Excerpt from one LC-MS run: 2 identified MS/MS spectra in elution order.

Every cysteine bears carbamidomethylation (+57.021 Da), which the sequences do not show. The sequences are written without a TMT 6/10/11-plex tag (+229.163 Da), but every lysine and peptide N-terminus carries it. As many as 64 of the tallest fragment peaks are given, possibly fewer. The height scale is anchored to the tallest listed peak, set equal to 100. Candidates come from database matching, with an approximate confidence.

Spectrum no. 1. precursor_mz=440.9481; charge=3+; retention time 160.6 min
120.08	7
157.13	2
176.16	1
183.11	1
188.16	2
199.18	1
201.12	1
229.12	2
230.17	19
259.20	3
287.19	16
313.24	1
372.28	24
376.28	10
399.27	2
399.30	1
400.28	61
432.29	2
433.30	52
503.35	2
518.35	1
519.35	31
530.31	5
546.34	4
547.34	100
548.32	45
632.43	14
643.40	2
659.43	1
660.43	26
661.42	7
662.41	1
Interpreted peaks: y1+ +K at 376.28 | y2+ +G at 433.30 | y3+ +D at 548.32 | b1+ +G at 287.19 | b2+ +L at 400.28 | b3+ +F at 547.34 | b4+ +I at 660.43 | y3-H2O+ at 530.31 | y4-H2O+ at 643.40 | a1+ at 259.20 | a2+ at 372.28 | a3+ at 519.35 | a4+ at 632.43 | internal-ID-CO at 201.12 | internal-ID at 229.12 | immonium F at 120.08 | cleaved tag at 230.17
Hits:
1. GLFIIDGK 0.99
Molecular formula: C57[13C]8H107N11[15N]2O15; Mass error: +0.5 ppm; Matched intensity: 93%; Bond coverage: 7 of 7; Precursor neutral mass: 1319.822 Da

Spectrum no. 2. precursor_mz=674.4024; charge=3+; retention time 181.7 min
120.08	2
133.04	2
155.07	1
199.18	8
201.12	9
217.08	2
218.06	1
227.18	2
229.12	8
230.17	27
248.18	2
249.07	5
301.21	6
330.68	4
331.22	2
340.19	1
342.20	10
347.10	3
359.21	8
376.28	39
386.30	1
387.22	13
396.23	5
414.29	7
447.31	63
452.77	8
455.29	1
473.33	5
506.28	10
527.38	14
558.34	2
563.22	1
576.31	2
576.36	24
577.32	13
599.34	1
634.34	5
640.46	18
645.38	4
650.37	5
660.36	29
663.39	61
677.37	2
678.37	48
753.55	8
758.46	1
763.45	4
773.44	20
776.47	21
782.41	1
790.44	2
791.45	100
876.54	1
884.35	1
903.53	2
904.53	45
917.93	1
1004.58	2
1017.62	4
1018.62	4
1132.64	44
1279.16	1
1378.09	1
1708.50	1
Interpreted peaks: y1+ +K at 376.28 | y2+ +A at 447.31 | y3+ +E at 576.36 | y4+ +S at 663.39 | y5+ +L at 776.47 | y7+ +DI at 1004.58 | y12++ at 758.46 | b1+ +E at 359.21 | b2+ +F at 506.28 | b3+ +A at 577.32 | b4+ +T at 678.37 | b5+ +L at 791.45 | b6+ +I at 904.53 | b7+ +I at 1017.62 | b8+ +D at 1132.64 | y3-H2O+ at 558.34 | y4-H2O+ at 645.38 | b4-H2O+ at 660.36 | b5-H2O+ at 773.44 | a1+ at 331.22 | a4+ at 650.37 | a5+ at 763.45 | a6+ at 876.54 | internal-LI-CO at 199.18 | internal-LS at 201.12 | internal-SE at 217.08 | internal-LI at 227.18 | internal-ID at 229.12 | internal-IID at 342.20 | internal-LIID at 455.29 | immonium F at 120.08 | cleaved tag at 230.17 | b7+ 13C at 1018.62
Hits:
1. EFATLIIDILSEAK 0.99
Molecular formula: C88[13C]8H159N17[15N]2O27; Mass error: -0.4 ppm; Matched intensity: 83%; Bond coverage: 13 of 13; Precursor neutral mass: 2020.185 Da

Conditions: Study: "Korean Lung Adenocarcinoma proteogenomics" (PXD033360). Sample source (organism): Homo sapiens. Sample conditions: material: lung tissue; clinical group: never-smoker lung adenocarcinoma without EGFR or ALK alteration; extract: tryptic peptides, high-pH reversed-phase fraction, global proteome; fraction: 23. Enzymatic digestion was performed using trypsin. Spectra from Q Exactive, fragmentation method HCD.